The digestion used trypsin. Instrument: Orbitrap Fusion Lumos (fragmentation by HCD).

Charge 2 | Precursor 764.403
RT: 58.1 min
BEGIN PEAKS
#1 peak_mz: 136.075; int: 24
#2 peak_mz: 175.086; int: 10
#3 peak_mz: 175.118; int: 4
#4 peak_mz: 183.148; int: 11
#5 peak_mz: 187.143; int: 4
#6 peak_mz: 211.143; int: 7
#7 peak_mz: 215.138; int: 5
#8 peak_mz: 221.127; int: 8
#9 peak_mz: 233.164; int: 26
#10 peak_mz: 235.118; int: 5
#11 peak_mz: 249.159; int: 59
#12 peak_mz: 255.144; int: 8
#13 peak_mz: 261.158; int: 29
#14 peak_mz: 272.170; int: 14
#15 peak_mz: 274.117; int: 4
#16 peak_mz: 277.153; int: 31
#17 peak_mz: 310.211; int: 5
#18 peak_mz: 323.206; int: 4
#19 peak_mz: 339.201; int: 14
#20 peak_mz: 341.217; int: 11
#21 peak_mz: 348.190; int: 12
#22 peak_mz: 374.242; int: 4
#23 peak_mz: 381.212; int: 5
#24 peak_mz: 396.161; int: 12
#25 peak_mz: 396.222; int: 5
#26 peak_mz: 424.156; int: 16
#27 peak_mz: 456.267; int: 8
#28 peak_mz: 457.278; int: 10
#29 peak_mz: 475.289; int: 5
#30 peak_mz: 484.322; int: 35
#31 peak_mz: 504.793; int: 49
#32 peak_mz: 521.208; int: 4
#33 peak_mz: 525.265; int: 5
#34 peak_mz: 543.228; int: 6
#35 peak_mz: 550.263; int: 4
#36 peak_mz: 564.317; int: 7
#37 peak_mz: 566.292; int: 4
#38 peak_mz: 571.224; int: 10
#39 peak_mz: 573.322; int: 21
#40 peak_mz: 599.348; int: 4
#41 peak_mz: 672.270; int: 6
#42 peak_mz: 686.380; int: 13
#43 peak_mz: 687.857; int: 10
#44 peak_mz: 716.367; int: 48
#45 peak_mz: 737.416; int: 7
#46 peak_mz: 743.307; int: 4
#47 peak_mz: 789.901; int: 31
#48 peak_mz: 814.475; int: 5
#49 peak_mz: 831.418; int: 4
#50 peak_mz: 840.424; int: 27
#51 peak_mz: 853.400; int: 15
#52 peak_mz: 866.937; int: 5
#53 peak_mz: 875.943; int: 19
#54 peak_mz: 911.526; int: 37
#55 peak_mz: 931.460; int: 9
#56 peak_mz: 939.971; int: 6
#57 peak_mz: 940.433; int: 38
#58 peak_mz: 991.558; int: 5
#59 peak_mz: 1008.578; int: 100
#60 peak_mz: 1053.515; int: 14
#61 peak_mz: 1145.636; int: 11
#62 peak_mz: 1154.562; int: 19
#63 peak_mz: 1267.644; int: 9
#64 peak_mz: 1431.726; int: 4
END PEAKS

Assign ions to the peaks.
381.212 = y3 +YAK | 566.292 = y5 +NA | 853.400 = y8 +GTE | 940.433 = y9 +S | 1053.515 = y10 +I | 1154.562 = y11 +T | 1267.644 = y12 +L | 261.158 = b2 +FL | 374.242 = b3 +L | 475.289 = b4 +T | 457.278 = b4-H2O | 233.164 = a2 | 136.075 = immonium Y

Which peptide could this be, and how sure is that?
FLLTISGTENAYAK [99%]

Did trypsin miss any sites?
No site was missed.

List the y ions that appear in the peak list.
y3, y5, y8, y9, y10, y11 and y12.

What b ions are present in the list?
b2, b3 and b4.